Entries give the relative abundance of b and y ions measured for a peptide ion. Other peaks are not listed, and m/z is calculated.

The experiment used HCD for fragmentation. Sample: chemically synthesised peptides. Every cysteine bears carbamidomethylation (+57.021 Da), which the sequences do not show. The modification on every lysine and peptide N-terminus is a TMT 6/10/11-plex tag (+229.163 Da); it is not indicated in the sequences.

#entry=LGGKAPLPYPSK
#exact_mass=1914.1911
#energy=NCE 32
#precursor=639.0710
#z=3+
280.684	0.050 (y3²⁺)
343.254	0.060 (b1)
362.216	0.010 (y4²⁺)
376.276	0.050 (y1)
400.276	0.010 (b2)
407.781	0.040 (b4²⁺)
410.742	0.030 (y5²⁺)
443.300	0.260 (b5²⁺)
463.308	0.030 (y2)
491.826	0.080 (b6²⁺)
548.368	1.000 (b7²⁺)
560.361	0.520 (y3)
596.895	0.040 (b8²⁺)
678.426	0.310 (b9²⁺)
723.424	0.080 (y4)
758.469	0.030 (y10²⁺)
770.469	0.010 (b11²⁺)
786.979	0.150 (y11²⁺)
814.555	0.020 (b4)
820.477	0.540 (y5)
885.592	0.040 (b5)
933.561	0.020 (y6)
1030.613	0.080 (y7)
1095.729	0.090 (b7)
1101.651	0.020 (y8)
1355.845	0.020 (b9)

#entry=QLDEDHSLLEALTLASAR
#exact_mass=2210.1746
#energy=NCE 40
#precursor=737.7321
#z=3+
175.119	0.160 (y1)
246.156	0.030 (y2)
333.188	0.040 (y3)
358.229	0.120 (b1)
404.225	0.070 (y4)
471.313	0.060 (b2)
484.238	0.420 (b6²⁺)
517.309	0.070 (y5)
527.754	0.450 (b7²⁺)
584.296	0.090 (b8²⁺)
586.340	0.280 (b3)
618.357	0.160 (y6)
640.838	0.050 (b9²⁺)
705.359	0.050 (b10²⁺)
715.382	0.140 (b4)
731.441	0.160 (y7)
740.878	0.020 (b11²⁺)
802.478	0.280 (y8)
830.409	1.000 (b5)
931.521	0.330 (y9)
967.468	0.040 (b6)
1044.605	0.280 (y10)
1054.500	0.020 (b7)
1157.689	0.140 (y11)
1244.721	0.130 (y12)

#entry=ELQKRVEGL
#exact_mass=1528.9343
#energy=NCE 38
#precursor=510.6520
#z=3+
132.102	0.546 (y1)
189.123	0.637 (y2)
359.213	1.000 (b1)
465.800	0.182 (y6²⁺)
472.297	0.727 (b2)
479.310	0.909 (b4²⁺)
529.830	0.364 (y7²⁺)
573.336	0.091 (y5)
586.372	0.637 (y8²⁺)
600.355	0.182 (b3)

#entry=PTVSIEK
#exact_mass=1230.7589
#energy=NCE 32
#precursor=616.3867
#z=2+
327.223	0.030 (b1)
376.276	0.740 (y1)
428.271	0.480 (b2)
505.318	0.490 (y2)
527.339	0.750 (b3)
614.371	0.390 (b4)
618.402	0.300 (y3)
705.434	1.000 (y4)
727.455	0.220 (b5)
804.503	0.270 (y5)
856.498	0.300 (b6)
905.551	0.170 (y6)

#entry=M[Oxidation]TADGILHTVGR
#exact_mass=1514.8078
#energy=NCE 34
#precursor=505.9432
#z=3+
175.119	0.210 (y1)
232.140	0.070 (y2)
285.161	0.650 (y5²⁺)
331.209	0.210 (y3)
341.703	0.300 (y6²⁺)
377.206	0.030 (b1)
426.756	0.170 (y8²⁺)
432.257	0.990 (y4)
478.253	0.090 (b2)
484.270	0.080 (y9²⁺)
519.788	0.050 (y10²⁺)
542.787	0.030 (b8²⁺)
549.290	0.080 (b3)
569.315	1.000 (y5)
570.312	0.340 (y11²⁺)
593.310	0.040 (b9²⁺)
664.317	0.150 (b4)
682.399	0.450 (y6)
721.339	0.520 (b5)
834.423	0.360 (b6)
852.505	0.030 (y8)
947.507	0.130 (b7)

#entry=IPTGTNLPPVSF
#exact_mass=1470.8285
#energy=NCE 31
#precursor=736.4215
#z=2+
166.086	0.050 (y1)
253.118	0.050 (y2)
343.254	0.140 (b1)
449.239	0.040 (y4)
541.355	0.030 (b3)
546.292	0.630 (y5)
598.376	0.020 (b4)
659.376	0.010 (y6)
699.424	0.050 (b5)
813.467	0.600 (b6)
926.551	1.000 (b7)
1219.725	0.050 (b10)

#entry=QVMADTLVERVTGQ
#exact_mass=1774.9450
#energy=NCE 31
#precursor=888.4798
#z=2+
147.076	0.200 (y1)
204.098	0.080 (y2)
305.146	0.070 (y3)
358.229	0.960 (b1)
404.214	0.050 (y4)
457.297	0.520 (b2)
560.315	0.330 (y5)
588.338	0.350 (b3)
659.375	0.290 (b4)
686.876	0.230 (b10²⁺)
774.402	1.000 (b5)
786.935	0.090 (b12²⁺)
788.426	0.100 (y7)
815.445	0.460 (b13²⁺)
875.449	0.160 (b6)
901.510	0.100 (y8)
988.534	0.230 (b7)
1002.558	0.920 (y9)
1087.602	0.200 (b8)
1117.585	0.170 (y10)
1188.622	0.270 (y11)
1216.645	0.070 (b9)
1319.662	0.460 (y12)
1418.731	0.420 (y13)

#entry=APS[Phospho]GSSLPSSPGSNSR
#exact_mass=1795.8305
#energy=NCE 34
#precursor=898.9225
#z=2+
175.119	0.120 (y1)
262.151	0.020 (y2)
301.207	1.000 (b1)
376.194	0.030 (y3)
398.260	0.030 (b2)
444.712	0.020 (y9²⁺)
463.226	0.020 (y4)
617.300	0.190 (y6)
704.332	0.050 (y7)
888.417	0.510 (y9)
1001.501	0.070 (y10)
1088.533	0.060 (y11)
1175.565	0.050 (y12)
1232.587	0.160 (y13)

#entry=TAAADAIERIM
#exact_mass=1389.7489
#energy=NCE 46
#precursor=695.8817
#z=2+
263.142	0.040 (y2)
331.218	0.180 (b1)
419.243	0.150 (y3)
473.292	0.230 (b3)
544.329	0.150 (b4)
548.286	0.040 (y4)
564.814	0.060 (b9²⁺)
659.356	1.000 (b5)
730.393	0.540 (b6)
732.407	0.440 (y6)
843.477	0.090 (b7)
847.434	0.050 (y7)
918.471	0.060 (y8)
972.520	0.060 (b8)
989.508	0.060 (y9)
1060.546	0.060 (y10)

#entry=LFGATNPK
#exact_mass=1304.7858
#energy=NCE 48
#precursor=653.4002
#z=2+
343.254	0.730 (b1)
376.276	0.330 (y1)
473.328	1.000 (y2)
490.323	0.240 (b2)
547.344	0.330 (b3)
587.371	0.060 (y3)
618.381	0.230 (b4)
688.419	0.040 (y4)
719.429	0.090 (b5)
759.456	0.010 (y5)
816.478	0.030 (y6)
833.472	0.070 (b6)
963.546	0.010 (y7)

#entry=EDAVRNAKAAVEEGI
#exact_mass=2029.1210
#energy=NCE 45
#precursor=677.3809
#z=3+
132.102	0.380 (y1)
189.123	0.360 (y2)
318.166	0.030 (y3)
359.213	0.290 (b1)
400.727	0.160 (b5²⁺)
457.748	0.050 (b6²⁺)
474.240	1.000 (b2)
493.267	0.020 (b7²⁺)
545.277	0.680 (b3)
546.277	0.130 (y5)
644.345	0.330 (b4)
671.896	0.090 (b8²⁺)
693.899	0.070 (y11²⁺)
707.414	0.140 (b9²⁺)
742.933	0.150 (b10²⁺)
743.433	0.130 (y12²⁺)
778.952	0.170 (y13²⁺)
792.467	0.040 (b11²⁺)
800.446	0.020 (b5)
856.988	0.040 (b12²⁺)
914.489	0.020 (b6)
985.526	0.140 (b7)

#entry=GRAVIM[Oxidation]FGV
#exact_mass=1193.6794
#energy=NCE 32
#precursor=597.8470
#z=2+
118.086	0.088 (y1)
175.108	0.412 (y2)
287.192	0.029 (b1)
307.203	0.177 (b4²⁺)
322.176	0.412 (y3)
363.745	0.353 (b5²⁺)
437.263	0.912 (b6²⁺)
443.293	0.059 (b2)
469.212	0.118 (y4)
510.797	0.647 (b7²⁺)
514.330	0.059 (b3)
539.307	1.000 (b8²⁺)
582.296	0.059 (y5)
613.398	0.118 (b4)
726.482	0.265 (b5)
873.518	0.206 (b6)

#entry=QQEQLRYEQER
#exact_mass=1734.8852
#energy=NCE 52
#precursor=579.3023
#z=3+
175.119	1.000 (y1)
304.162	0.100 (y2)
358.229	0.790 (b1)
432.220	0.210 (y3)
486.287	0.500 (b2)
506.790	0.040 (b6²⁺)
561.263	0.130 (y4)
615.330	0.260 (b3)
652.843	0.010 (b8²⁺)
724.326	0.150 (y5)
743.389	0.120 (b4)
856.473	0.030 (b5)
993.511	0.010 (y7)
1121.570	0.020 (y8)